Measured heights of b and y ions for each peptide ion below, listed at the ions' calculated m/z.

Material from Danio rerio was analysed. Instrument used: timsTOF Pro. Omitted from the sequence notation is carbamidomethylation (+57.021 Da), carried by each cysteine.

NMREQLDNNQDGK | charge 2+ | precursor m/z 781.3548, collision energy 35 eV
319.161:100.0 "y3",
402.192:44.1 "b3",
447.220:20.3 "y4",
561.263:76.3 "y5",
675.306:67.8 "y6",
772.377:57.6 "b6",
790.333:39.0 "y7",
887.404:40.7 "b7",
1001.447:15.3 "b8",
1115.490:20.3 "b9",
1243.548:15.3 "b10"

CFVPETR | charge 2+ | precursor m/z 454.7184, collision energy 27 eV
276.167:14.4 "y2",
308.106:14.4 "b2",
405.209:5.4 "y3",
407.175:8.4 "b3",
502.262:100.0 "y4",
601.330:18.5 "y5",
748.399:7.3 "y6"

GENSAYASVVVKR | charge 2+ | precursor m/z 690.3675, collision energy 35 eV
301.114:8.8 "b3",
303.214:16.0 "y2",
388.146:68.9 "b4",
402.282:27.3 "y3",
459.183:36.1 "b5",
501.351:41.6 "y4",
600.419:23.5 "y5",
622.247:8.4 "b6",
687.451:100.0 "y6",
693.284:24.4 "b7",
758.488:84.0 "y7",
780.316:3.8 "b8",
921.552:51.3 "y8",
978.453:9.2 "b10",
992.589:12.2 "y9",
1077.521:14.3 "b11",
1079.621:9.2 "y10",
1193.664:10.9 "y11"

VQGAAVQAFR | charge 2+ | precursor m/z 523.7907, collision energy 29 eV
228.134:6.2 "b2",
285.156:10.4 "b3",
322.187:5.3 "y2",
356.193:3.1 "b4",
393.224:8.8 "y3",
427.230:5.5 "b5",
521.283:23.0 "y4",
526.298:2.4 "b6",
620.352:6.0 "y5",
691.389:8.1 "y6",
762.426:7.9 "y7",
819.447:100.0 "y8",
947.506:8.1 "y9"

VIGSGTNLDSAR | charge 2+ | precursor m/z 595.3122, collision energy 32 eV
213.160:21.2 "b2",
270.181:25.0 "b3",
333.188:25.5 "y3",
448.215:25.5 "y4",
515.282:14.1 "b6",
561.299:11.3 "y5",
629.325:12.7 "b7",
675.342:40.6 "y6",
742.409:18.9 "b8",
776.390:49.0 "y7",
833.411:57.6 "y8",
857.436:14.6 "b9",
920.443:32.5 "y9",
977.465:100.0 "y10",
1090.549:6.1 "y11"